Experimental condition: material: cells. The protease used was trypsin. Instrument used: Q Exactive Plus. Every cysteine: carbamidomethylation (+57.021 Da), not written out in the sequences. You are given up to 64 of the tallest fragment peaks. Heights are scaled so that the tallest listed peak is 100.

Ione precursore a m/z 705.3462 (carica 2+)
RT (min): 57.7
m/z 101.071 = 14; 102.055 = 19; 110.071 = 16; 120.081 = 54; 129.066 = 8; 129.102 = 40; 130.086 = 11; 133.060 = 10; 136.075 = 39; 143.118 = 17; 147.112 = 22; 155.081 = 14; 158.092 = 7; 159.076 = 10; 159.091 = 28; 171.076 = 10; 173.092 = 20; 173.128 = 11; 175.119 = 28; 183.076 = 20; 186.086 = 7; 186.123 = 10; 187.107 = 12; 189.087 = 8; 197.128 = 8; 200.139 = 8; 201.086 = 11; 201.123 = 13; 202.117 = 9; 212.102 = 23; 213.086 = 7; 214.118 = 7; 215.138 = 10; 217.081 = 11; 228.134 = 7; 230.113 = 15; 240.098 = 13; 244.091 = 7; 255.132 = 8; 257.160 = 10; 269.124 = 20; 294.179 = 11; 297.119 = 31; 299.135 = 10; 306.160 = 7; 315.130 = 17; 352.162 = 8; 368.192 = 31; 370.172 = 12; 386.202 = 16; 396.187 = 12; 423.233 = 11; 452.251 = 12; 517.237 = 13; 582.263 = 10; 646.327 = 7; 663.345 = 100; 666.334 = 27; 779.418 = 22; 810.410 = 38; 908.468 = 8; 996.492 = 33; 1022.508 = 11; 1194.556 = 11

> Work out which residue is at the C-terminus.
K (lysine).

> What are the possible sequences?
EAGGVWFPNSAFK
Match confidence: 0.99

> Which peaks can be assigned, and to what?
{"101.071": "int AG-CO", "102.055": "a1", "120.081": "immonium F", "129.066": "int AG", "129.102": "y1-H2O", "130.086": "y1-NH3", "147.112": "y1", "159.076": "int SA", "159.091": "immonium W", "173.092": "a2", "183.076": "b2-H2O", "186.086": "int AGG", "201.086": "b2", "212.102": "int PN", "214.118": "int GGV", "230.113": "a3", "240.098": "b3-H2O", "294.179": "y2", "297.119": "b4-H2O", "299.135": "int PNS", "315.130": "b4", "370.172": "int PNSA", "396.187": "b5-H2O", "452.251": "y4", "517.237": "int PNSAF", "582.263": "b6-H2O", "663.345": "y6", "810.410": "y7", "996.492": "y8"}